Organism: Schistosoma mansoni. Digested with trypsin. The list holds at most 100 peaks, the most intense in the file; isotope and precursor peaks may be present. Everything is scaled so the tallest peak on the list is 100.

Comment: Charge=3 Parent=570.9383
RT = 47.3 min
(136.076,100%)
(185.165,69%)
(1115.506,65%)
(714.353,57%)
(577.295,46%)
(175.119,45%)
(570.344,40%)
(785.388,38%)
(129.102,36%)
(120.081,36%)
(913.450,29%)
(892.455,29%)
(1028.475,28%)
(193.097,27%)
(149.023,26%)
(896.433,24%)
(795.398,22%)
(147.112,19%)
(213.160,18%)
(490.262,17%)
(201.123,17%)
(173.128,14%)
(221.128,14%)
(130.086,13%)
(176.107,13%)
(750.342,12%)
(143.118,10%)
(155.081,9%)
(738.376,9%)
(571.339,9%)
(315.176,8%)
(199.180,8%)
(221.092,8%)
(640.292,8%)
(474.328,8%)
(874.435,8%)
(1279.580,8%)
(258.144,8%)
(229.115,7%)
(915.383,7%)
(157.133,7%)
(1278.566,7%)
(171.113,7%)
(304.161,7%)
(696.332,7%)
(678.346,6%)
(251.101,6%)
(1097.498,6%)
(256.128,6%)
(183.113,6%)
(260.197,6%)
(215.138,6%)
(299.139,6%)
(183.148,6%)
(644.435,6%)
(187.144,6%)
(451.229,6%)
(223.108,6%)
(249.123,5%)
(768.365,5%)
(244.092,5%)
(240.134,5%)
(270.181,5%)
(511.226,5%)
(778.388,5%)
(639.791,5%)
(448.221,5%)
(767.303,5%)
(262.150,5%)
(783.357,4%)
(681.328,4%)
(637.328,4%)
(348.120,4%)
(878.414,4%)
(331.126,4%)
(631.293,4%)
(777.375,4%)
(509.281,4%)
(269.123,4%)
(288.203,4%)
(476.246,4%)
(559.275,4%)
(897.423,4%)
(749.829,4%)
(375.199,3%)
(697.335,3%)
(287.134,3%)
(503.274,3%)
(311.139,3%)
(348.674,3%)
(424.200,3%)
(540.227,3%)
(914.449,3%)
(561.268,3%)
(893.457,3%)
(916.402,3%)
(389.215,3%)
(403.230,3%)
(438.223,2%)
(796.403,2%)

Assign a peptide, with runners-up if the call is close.
LVGYYSDQAHSSVER 0.99

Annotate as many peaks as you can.
136.08 is Y immonium; 175.12 is y(1); 185.17 is a(2); 193.10 is int GY-CO; 213.16 is b(2); 221.09 is int GY; 223.11 is int YS-CO; 244.09 is int DQ; 251.10 is int YS; 270.18 is b(3); 287.13 is y(2)-NH3; 304.16 is y(2); 331.13 is int SDQ; 348.67 is y(6)-H2O++; 403.23 is y(3); 448.22 is y(8)-H2O++; 490.26 is y(4); 577.30 is y(5); 639.79 is y(11)++; 714.35 is y(6); 749.83 is y(13)++; 768.37 is y(7)-NH3; 785.39 is y(7); 913.45 is y(8); 914.45 is y(8) isotope; 1028.48 is y(9); 1097.50 is y(10)-H2O; 1115.51 is y(10); 1278.57 is y(11); 1279.58 is y(11) isotope

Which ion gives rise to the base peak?
The m/z 136.076 peak is Y immonium, meaning the immonium ion of tyrosine.